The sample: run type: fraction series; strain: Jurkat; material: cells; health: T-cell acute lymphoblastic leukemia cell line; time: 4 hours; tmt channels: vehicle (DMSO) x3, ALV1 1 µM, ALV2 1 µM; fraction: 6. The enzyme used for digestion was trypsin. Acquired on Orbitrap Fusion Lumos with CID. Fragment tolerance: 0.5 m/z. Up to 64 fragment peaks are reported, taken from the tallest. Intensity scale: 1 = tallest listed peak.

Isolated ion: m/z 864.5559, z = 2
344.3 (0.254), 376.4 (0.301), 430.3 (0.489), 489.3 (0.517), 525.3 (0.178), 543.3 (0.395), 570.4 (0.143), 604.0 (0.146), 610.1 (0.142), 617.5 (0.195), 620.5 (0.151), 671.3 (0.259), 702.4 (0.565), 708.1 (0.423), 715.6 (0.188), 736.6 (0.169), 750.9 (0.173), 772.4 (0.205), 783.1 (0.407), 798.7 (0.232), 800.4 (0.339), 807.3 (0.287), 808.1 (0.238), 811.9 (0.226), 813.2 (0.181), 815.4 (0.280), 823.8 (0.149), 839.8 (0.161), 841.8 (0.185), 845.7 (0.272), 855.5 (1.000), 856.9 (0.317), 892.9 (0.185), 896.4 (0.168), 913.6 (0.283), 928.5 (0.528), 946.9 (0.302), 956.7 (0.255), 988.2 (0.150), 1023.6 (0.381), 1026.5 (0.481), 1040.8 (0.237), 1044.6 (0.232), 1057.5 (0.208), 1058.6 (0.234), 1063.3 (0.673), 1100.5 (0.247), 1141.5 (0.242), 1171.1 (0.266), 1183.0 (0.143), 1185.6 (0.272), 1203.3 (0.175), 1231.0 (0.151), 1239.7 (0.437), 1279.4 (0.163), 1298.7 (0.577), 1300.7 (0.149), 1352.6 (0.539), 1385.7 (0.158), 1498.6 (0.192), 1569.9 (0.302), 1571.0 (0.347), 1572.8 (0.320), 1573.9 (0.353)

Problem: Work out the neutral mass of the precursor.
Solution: First m/z − 1.00728, then × 2: 1727.097 Da.

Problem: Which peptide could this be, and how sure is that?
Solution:
  (+229.16)-TVLQELINVLK(+229.16) (almost certain)

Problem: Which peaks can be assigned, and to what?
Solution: 376.4 -> y1, 430.3 -> b2, 489.3 -> y2, 525.3 -> b3-H2O, 543.3 -> b3, 570.4 -> y3-H2O, 671.3 -> b4, 702.4 -> y4, 772.4 -> a5, 800.4 -> b5, 815.4 -> y5, 855.5 -> precursor-H2O 2+, 896.4 -> b6-NH3, 928.5 -> y6, 1026.5 -> b7, 1057.5 -> y7, 1185.6 -> y8, 1239.7 -> b9, 1298.7 -> y9

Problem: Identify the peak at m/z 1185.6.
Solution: The peak at m/z 1185.6 is y8: the last 8 residues (QELINVLK), charge 1+.

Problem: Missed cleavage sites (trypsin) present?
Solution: No missed sites.

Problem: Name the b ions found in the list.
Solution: b2, b3, b4, b5, b7 and b9.

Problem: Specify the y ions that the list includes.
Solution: y1, y2, y4, y5, y6, y7, y8 and y9.